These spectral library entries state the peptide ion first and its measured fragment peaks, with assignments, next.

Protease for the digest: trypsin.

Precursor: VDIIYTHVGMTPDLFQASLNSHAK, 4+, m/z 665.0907
187.108 44 a2+
199.180 25
201.124 31 y2-NH3+
213.087 56
215.102 47 b2+
218.150 12 y2+
223.155 13
227.175 11
229.119 12
231.098 11
251.150 33
276.134 17
304.177 16
314.134 6 int TPD
322.187 22
326.171 22 int PDL
328.186 32 b3+
355.208 18 y3+
361.245 17
435.271 32
441.198 12
442.239 12 y4+
506.345 11
524.309 11
530.329 21
534.338 49
556.284 27 y5+
610.294 12
611.345 37
617.375 41
635.384 14
641.360 15
658.391 11
669.374 19 y6+
724.425 42
741.347 6
746.423 30
756.400 71 y7+
764.428 61
771.476 6
790.352 14
792.368 10
827.435 100 y8+
853.457 9
858.507 12
885.435 10
903.437 12
910.492 25
937.486 10 y9-H2O+
938.472 33 y9-NH3+
955.491 43 y9+
986.565 20
1002.427 22
1025.523 22
1064.532 29
1067.531 6
1082.541 39
1102.564 26 y10+
1115.521 34
1131.544 6
1228.607 16
1229.608 30
1341.682 6
1344.663 11
How sure: confident, 99%